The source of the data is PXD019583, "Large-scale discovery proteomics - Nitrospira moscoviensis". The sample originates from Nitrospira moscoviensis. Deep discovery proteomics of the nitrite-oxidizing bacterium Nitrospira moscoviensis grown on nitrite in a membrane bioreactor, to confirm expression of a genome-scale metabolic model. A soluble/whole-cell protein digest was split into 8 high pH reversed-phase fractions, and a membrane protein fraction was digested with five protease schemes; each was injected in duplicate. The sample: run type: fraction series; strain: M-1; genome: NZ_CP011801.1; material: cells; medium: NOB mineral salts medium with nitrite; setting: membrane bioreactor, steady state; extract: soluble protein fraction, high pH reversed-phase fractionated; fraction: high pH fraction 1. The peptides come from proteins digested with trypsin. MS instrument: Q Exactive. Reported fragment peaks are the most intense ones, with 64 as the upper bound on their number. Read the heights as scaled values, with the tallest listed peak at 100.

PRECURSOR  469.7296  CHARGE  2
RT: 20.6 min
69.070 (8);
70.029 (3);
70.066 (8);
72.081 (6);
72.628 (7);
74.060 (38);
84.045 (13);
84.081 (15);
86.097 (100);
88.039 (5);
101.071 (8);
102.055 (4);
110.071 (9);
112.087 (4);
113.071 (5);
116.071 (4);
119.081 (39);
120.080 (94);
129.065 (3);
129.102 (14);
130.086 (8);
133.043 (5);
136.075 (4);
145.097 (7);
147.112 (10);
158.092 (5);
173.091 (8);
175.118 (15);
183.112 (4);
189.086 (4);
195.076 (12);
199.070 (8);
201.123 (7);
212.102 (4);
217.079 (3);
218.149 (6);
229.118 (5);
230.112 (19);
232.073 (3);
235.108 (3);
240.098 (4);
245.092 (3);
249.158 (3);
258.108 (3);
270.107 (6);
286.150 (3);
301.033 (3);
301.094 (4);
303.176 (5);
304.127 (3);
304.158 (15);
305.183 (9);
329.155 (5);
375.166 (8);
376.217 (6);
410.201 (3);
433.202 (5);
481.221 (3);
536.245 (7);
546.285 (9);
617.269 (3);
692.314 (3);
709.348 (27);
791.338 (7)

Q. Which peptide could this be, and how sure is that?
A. TQYLEER
Match confidence: firm
Other candidates: none

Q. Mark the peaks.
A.
imm(L/I): 86.097
a1: 74.060
y5: 709.348
b2: 230.112
y1: 175.118
y2: 304.158
imm(E-H2O): 84.045
y4: 546.285
imm(Q): 101.071
b3-H2O: 375.166
y3: 433.202
y1-NH3: 158.092
imm(Y): 136.075
imm(E): 102.055
imm(R-NH3): 112.087
b2-H2O: 212.102
y2-H2O: 286.150
y6-H2O++: 410.201
y5-NH3: 692.314